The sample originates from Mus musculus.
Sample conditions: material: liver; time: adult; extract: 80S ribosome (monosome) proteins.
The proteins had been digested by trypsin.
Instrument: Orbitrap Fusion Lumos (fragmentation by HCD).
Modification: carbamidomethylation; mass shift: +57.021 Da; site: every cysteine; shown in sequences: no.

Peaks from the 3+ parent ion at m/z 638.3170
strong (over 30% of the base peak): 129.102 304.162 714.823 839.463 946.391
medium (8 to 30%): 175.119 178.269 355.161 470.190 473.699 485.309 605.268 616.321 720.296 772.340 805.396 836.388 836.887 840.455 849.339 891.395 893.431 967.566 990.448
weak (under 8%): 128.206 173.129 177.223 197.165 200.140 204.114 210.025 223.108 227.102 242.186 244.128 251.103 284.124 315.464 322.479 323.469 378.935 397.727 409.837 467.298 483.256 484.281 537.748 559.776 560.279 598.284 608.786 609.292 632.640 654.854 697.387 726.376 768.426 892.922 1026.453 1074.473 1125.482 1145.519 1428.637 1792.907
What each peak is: 175.119 y(1) +R, 304.162 y(2) +E, 605.268 y(4) +WD, 720.296 y(5) +D, 849.339 y(6) +E, 946.391 y(7) +P, 473.699 y(7)^2+, 537.748 y(8)^2+ +K, 1145.519 y(9) +A, 608.786 y(10)^2+ +A, 1428.637 y(12) +PD, 714.823 y(12)^2+, 772.340 y(13)^2+ +D, 836.388 y(14)^2+ +K, 892.922 y(15)^2+ +I, 242.186 b(2) +KI, 485.309 b(4) +KD, 697.387 b(6) +PD, 768.426 b(7) +A, 839.463 b(8) +A, 967.566 b(9) +K, 484.281 b(9)^2+, 805.396 b(14)^2+, 467.298 b(4)-18, 632.640 precursor-17^3+, 200.140 internal-AK, 227.102 internal-PE, 244.128 internal-KD, 284.124 internal-PDA, 355.161 internal-PDAA, 483.256 internal-PDAAK, 609.292 y(10)^2+ M+1, 836.887 y(14)^2+ M+1, 893.431 y(15)^2+ M+1
Call: KIKDPDAAKPEDWDER
Match confidence: confident
Formula: C83H129N23O29; Calculated mass: 1911.9327 Da; Intensity explained: 66%; Backbone bonds with an ion: 13 of 15; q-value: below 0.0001; Organism: Mus musculus; Precursor neutral mass: 1911.929 Da; Order not shown by the fragments: P5-D6, W13-D14